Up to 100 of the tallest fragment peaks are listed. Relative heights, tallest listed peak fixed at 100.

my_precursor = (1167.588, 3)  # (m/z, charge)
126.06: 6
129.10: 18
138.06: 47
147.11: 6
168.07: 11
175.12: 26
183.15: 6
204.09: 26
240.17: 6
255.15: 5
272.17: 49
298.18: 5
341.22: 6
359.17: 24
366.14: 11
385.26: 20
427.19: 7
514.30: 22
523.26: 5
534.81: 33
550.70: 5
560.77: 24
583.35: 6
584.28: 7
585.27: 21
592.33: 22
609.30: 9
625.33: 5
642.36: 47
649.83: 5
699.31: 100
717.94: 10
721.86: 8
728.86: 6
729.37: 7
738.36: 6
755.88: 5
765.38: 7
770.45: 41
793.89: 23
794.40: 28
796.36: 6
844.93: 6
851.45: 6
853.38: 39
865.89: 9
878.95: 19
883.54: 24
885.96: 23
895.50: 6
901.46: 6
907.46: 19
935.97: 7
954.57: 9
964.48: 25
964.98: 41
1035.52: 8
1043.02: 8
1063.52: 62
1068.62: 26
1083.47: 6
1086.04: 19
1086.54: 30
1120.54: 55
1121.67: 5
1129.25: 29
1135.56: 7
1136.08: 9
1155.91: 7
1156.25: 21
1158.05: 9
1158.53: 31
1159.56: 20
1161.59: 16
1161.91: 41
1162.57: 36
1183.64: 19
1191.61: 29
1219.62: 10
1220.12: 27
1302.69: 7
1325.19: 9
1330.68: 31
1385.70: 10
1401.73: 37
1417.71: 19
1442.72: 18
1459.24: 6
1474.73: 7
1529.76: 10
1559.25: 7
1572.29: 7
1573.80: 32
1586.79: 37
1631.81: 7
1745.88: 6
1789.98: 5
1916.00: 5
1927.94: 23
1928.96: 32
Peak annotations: 175.12: y1 +R; 272.17: y2 +P; 385.26: y3 +L; 514.30: y4 +E; 642.36: y5 +Q; 770.45: y6 +K; 883.54: y7 +L; 954.57: y8 +A; 1068.62: y9 +N; 534.81: y9 2+; 1183.64: y10 +D; 592.33: y10 2+; 649.83: y11 2+ +D; 1385.70: y12 +S; 1442.72: y13 +G; 721.86: y13 2+; 1529.76: y14 +S; 765.38: y14 2+; 1586.79: y15 +G; 793.89: y15 2+; 878.95: y17 2+ +GL; 907.46: y18 2+ +G; 935.97: y19 2+ +G; 1927.94: y20 +G; 964.48: y20 2+; 1086.04: y23 2+ +SGV; 1219.62: y26 2+ +GPI; 1401.73: y30 2+; 1129.25: y35 3+; 359.17: b3 +DSR; 585.27: b5 +PE; 699.31: b6 +N; 796.36: b7 +P; 853.38: b8 +G; 427.19: b8 2+; 1063.52: b10 +PL; 1120.54: b11 +G; 560.77: b11 2+; 609.30: b12 2+ +P; 1330.68: b13 +I; 1417.71: b14 +S; 1474.73: b15 +G; 1573.80: b16 +V; 1159.56: b26 2+; 255.15: y2-NH3; 625.33: y5-NH3; 523.26: b10-H2O 2+; 728.86: b15-H2O 2+; 1035.52: a10; 1161.59: precursor-H2O 3+; 1161.91: precursor-NH3 3+; 298.18: int. PIS; 794.40: y15 2+ M+1; 964.98: y20 2+ M+1; 1086.54: y23 2+ M+1; 1220.12: y26 2+ M+1; 1928.96: y20 M+1
Candidate peptides:
1. DSRPENPGPLGPISGVGGGGLGSGSDDNALKQELPR (prob. 0.99)
Mods: none
Monoisotopic mass: 3499.7292 Da
Share of listed intensity explained: 74%
Source protein: WD repeat-containing protein 81 (WDR81, Q562E7)
Measured neutral mass: 3499.742 Da
Order taken from the database: S2-R3, P4-E5, P9-L10, G20-L21

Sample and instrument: Derived from Homo sapiens. Sample details: material: bladder tissue; method: LC-MS/MS, Q Exactive HF. Peptide fragmentation: HCD.